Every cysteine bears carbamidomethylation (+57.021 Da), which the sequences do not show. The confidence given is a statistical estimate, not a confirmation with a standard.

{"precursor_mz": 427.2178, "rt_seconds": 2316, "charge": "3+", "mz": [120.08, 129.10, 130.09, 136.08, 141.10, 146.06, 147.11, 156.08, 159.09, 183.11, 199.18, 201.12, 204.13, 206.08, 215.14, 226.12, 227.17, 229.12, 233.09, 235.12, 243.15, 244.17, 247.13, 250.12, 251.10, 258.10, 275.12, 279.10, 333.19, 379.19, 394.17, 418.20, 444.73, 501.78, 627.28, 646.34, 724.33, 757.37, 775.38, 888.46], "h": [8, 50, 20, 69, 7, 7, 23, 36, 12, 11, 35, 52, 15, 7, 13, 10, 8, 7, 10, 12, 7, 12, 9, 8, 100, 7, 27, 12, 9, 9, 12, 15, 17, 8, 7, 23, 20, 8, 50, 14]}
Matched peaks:
147.11: y1 +K
244.17: y2 +P
646.34: y5 +CNK
775.38: y6 +E
888.46: y7 +I
444.73: y7++
279.10: b2 +DY
129.10: y1-H2O
130.09: y1-NH3
757.37: y6-H2O
379.19: y6-H2O++
251.10: a2
199.18: internal-II-CO
227.17: internal-II
243.15: internal-NK
136.08: imm. Y
Candidate: DYIIECNKPK
Probability: 0.99
PTMs: only the fixed ones
Elemental formula: C56H90N14O18S
Mass error: +2.9 ppm
Bonds covered: 6 of 9
Source protein: Rho guanine nucleotide exchange factor 28 (LOC113495890, A0A7E5VQY6)
Residues: 380-389
Order not shown by the fragments: D1-Y2, C6-K8

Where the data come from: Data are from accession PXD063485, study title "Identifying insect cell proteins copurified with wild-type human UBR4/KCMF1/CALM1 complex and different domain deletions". Origin (species): Trichoplusia ni. Digestion protease: trypsin. The fragmentation method was HCD, and the measurements were made on Orbitrap Exploris 480.